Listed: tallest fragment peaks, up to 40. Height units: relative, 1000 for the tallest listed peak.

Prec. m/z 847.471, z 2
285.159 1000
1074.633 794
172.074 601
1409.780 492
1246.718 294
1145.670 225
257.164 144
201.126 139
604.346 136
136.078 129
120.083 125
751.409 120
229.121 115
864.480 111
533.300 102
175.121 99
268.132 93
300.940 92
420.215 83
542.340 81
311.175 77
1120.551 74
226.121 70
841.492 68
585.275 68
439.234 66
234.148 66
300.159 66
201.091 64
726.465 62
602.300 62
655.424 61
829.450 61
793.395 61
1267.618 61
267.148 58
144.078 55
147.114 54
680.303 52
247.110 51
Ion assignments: imm F 120.083 | imm Y 136.078 | a2 144.078 | y1 147.114 | b2 172.074 | y2 234.148 | a3 257.164 | b3-18 267.148 | b3-17 268.132 | b3 285.159 | internal-LAD 300.159 | y4 420.215 | y5 533.300 | internal-PILFA 542.340 | b6-18 602.300 | internal-PILFAL 655.424 | y7 751.409 | y10 1074.633 | y11 1145.670 | y12 1246.718 | y13 1409.780
First choice: NGIYTAPILFALADSK - 0.99
Modifications: none
Molecular formula: C79H124N18O23
Calculated monoisotopic mass: 1692.9087 Da
Intensity explained: 75%
Bonds covered: 10 of 15
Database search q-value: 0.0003
Stretches of unproven order: N1-G2, P7-L9, F10-A11, A13-D14

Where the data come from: Proteins were proteolysed with trypsin. Instrument: Q Exactive HF-X, HCD.